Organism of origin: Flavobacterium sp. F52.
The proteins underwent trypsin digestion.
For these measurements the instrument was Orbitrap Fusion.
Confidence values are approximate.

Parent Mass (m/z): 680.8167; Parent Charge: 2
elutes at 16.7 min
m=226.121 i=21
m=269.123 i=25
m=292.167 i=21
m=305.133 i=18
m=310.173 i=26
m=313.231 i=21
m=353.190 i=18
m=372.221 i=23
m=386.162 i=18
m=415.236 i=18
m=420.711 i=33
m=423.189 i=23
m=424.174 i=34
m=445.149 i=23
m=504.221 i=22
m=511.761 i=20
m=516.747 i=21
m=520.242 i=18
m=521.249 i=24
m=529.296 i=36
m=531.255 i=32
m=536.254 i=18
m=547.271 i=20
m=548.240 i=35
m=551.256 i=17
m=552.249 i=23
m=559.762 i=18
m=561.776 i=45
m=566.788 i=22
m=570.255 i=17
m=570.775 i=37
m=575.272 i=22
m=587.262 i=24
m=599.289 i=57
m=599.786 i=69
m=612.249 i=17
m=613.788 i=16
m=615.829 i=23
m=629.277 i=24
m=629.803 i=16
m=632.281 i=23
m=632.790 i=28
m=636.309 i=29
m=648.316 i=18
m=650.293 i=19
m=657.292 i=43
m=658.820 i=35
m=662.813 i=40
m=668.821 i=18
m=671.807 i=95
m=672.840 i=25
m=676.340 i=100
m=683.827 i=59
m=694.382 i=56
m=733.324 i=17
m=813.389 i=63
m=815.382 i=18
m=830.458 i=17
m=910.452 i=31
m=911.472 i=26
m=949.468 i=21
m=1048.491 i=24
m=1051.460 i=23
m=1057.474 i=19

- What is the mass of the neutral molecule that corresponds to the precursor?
  Subtract 1.00728 from the m/z and multiply the result by 2: 1359.619 Da.

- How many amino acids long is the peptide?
  Number of residues: 11.

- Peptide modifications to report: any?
  Nope.

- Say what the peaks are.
  * 310.173 = y2
* 570.775 = y9^2+
* 599.289 = y10^2+
* 599.786 = y10^2+ isotope
* 671.807 = precursor-18^2+
* 694.382 = y5
* 910.452 = y7
* 1051.460 = b9

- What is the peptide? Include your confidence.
  YGTETDIRDYK, 90%